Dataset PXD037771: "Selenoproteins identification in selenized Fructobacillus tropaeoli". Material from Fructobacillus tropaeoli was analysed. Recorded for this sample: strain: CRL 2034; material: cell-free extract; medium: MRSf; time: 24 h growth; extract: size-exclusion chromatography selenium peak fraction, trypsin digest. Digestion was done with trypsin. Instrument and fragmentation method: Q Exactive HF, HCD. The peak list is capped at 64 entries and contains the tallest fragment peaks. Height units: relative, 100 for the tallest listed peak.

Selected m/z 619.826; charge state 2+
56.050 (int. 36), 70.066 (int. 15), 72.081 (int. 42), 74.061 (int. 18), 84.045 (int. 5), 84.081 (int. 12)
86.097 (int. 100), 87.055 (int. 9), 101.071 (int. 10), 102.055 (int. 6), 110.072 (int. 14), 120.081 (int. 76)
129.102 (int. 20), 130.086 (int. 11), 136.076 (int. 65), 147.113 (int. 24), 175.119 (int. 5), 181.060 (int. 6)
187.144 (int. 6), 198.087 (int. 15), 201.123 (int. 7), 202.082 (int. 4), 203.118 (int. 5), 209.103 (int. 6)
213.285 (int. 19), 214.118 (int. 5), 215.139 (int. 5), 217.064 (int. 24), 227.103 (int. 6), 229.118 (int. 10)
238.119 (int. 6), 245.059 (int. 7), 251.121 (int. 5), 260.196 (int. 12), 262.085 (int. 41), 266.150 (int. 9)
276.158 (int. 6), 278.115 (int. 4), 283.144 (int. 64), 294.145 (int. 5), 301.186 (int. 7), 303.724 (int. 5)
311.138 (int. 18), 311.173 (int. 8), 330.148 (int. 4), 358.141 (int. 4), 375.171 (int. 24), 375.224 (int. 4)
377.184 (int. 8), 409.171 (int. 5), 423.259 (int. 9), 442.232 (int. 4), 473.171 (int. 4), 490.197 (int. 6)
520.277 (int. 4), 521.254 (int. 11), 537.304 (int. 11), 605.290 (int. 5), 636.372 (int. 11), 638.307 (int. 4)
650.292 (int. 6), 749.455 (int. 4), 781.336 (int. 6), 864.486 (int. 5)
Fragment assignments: {"immonium V": 72.081, "immonium K-NH3": 84.081, "immonium L/I": 86.097, "immonium N": 87.055, "y1-H2O": 129.102, "y1-NH3": 130.086, "immonium Y": 136.076, "y1": 147.113, "b2-CH4SO": 198.087, "internal-ID-CO": 201.123, "internal-VN": 214.118, "internal-ID": 229.118, "b2-NH3": 245.059, "y2": 260.196, "b2": 262.085, "internal-NY": 278.115, "b3-CH4SO": 311.173, "b3-NH3": 358.141, "b3": 375.171, "internal-VNY": 377.184, "y3": 423.259, "internal-DIVN": 442.232, "b4-NH3": 473.171, "b4": 490.197, "y4-NH3": 520.277, "y4": 537.304, "y5": 636.372, "y6": 749.455, "y7": 864.486}
Proposed sequence: M(+15.99)NIDIVNYLK (prob. 0.99)
Calculated monoisotopic mass: 1237.6377 Da
Intensity explained: 53%
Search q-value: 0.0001
From protein: Cell shape-determining protein MreB (mreB, A0A3F3H0Y8)
Residues: 181-190
Species: Fructobacillus tropaeoli
Order not shown by the fragments: M1-N2